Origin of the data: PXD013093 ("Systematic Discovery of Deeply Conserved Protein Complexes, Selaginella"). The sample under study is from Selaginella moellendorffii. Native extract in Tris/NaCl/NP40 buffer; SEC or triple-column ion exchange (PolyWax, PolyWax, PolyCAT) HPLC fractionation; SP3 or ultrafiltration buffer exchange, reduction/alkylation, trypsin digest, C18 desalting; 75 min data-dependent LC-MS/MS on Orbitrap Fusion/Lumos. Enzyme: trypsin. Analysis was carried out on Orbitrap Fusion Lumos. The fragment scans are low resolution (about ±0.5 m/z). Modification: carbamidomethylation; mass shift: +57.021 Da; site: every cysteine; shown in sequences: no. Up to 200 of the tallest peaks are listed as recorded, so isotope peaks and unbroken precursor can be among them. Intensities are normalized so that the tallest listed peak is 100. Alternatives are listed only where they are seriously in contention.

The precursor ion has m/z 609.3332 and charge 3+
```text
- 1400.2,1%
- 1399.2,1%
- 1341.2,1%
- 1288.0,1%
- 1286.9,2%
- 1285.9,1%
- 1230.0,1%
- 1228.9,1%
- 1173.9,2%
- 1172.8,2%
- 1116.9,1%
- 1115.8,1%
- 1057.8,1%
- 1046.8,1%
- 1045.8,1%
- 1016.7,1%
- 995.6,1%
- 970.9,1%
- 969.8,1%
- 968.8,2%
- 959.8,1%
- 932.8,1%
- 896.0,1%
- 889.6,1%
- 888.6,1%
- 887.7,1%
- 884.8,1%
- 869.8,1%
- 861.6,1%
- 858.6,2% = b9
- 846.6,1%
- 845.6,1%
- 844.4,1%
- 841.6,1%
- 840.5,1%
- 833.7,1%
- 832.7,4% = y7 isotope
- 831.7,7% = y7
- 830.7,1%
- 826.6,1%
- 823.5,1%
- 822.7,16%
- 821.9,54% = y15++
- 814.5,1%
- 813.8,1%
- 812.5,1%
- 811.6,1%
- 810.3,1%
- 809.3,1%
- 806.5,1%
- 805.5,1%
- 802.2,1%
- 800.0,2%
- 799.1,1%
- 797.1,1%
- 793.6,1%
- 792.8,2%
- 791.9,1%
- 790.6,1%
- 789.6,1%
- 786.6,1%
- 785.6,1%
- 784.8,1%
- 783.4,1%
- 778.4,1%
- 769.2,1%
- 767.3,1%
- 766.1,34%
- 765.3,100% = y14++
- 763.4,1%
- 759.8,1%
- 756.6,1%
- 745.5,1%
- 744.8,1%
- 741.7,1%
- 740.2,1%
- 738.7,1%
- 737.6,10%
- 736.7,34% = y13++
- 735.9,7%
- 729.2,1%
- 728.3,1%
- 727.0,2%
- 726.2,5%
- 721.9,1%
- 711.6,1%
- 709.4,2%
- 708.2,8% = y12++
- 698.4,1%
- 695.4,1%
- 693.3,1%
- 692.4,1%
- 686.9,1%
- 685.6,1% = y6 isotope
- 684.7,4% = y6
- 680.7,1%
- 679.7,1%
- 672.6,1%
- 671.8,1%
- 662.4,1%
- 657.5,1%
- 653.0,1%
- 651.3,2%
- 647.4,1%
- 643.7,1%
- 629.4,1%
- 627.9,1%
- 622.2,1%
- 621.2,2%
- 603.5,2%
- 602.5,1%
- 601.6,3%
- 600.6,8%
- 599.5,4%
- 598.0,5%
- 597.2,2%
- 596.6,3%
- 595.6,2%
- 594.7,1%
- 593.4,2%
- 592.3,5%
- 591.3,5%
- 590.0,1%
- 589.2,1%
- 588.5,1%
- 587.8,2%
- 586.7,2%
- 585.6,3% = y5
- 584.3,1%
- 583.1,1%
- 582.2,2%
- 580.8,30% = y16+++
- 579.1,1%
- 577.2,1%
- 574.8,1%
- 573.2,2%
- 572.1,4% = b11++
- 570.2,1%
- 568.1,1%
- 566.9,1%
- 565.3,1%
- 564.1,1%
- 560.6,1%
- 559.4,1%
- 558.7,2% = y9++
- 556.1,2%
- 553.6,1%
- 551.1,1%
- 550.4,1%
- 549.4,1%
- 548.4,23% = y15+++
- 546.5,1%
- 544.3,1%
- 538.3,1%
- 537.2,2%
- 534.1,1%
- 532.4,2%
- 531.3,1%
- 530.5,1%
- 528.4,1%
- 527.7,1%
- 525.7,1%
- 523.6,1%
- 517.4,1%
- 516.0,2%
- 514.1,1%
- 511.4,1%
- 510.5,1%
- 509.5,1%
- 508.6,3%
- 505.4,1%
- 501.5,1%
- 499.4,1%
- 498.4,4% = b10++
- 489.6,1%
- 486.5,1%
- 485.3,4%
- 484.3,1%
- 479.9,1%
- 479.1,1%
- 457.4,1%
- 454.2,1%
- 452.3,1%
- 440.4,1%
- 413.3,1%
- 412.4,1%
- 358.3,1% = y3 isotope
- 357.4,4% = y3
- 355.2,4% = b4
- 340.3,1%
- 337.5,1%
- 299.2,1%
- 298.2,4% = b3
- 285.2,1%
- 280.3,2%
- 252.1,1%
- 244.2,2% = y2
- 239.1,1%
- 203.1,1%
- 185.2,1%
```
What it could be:
  SPLGGGEIFHFVVEIPK: firm
Mods: none
Calculated mass: 1824.9774 Da
Explained intensity: 52%
Bonds covered: 12 of 16
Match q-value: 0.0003